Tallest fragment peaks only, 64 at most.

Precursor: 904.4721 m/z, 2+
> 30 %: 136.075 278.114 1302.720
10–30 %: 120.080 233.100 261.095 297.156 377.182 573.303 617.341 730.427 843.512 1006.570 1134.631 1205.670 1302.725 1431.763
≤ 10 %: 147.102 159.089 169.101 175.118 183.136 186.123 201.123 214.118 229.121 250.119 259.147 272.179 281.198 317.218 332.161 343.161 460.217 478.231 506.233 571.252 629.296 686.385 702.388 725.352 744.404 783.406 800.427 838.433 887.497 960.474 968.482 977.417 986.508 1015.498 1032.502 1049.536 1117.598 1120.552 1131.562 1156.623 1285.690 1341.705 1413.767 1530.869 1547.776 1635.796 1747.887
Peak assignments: {"317.22": "y3 +GLK", "617.34": "y5 +NW", "730.43": "y6 +I", "843.51": "y7 +L", "1006.57": "y8 +Y", "1134.63": "y9 +Q", "1205.67": "y10 +A", "1302.72": "y11 +P", "1431.76": "y12 +E", "278.11": "b2 +YN", "377.18": "b3 +V", "1117.60": "y9-NH3", "1285.69": "y11-NH3", "250.12": "a2", "186.12": "internal-NV-CO", "214.12": "internal-NV", "297.16": "internal-PAQ", "343.16": "internal-NVE", "460.22": "internal-PAQY", "573.30": "internal-PAQYL", "686.39": "internal-PAQYLI", "136.08": "immonium Y"}
Interpretation: YNVEPAQYLINWGLK
Conf.: 99%
Precursor error: -0.5 ppm; Backbone bonds with an ion: 10 of 14; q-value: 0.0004; Precursor neutral mass: 1806.930 Da

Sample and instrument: The peptides come from proteins digested with trypsin.